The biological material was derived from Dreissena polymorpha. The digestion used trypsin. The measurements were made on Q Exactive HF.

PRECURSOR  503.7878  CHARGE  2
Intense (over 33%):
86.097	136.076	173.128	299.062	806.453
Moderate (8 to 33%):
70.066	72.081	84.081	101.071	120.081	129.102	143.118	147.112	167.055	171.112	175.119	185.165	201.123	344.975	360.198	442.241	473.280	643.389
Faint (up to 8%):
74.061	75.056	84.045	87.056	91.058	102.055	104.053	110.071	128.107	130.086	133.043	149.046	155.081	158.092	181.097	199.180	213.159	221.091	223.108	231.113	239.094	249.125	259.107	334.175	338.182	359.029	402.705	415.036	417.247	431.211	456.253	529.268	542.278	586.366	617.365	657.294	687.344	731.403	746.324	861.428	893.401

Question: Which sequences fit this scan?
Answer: TVYGIIGQR
Match confidence: 0.99

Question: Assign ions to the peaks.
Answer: 175.119: y1 +R; 360.198: y3 +GQ; 473.280: y4 +I; 586.366: y5 +I; 643.389: y6 +G; 806.453: y7 +Y; 201.123: b2 +TV; 158.092: y1-NH3; 456.253: y4-NH3; 74.061: a1; 173.128: a2; 143.118: internal-GI-CO; 171.112: internal-GI; 221.091: internal-YG; 334.175: internal-YGI; 72.081: V immonium; 84.045: Q-NH3 immonium; 86.097: L/I immonium; 101.071: Q immonium; 136.076: Y immonium

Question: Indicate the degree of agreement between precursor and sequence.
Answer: Error in ppm: +0.3 (calculated m/z 503.7876).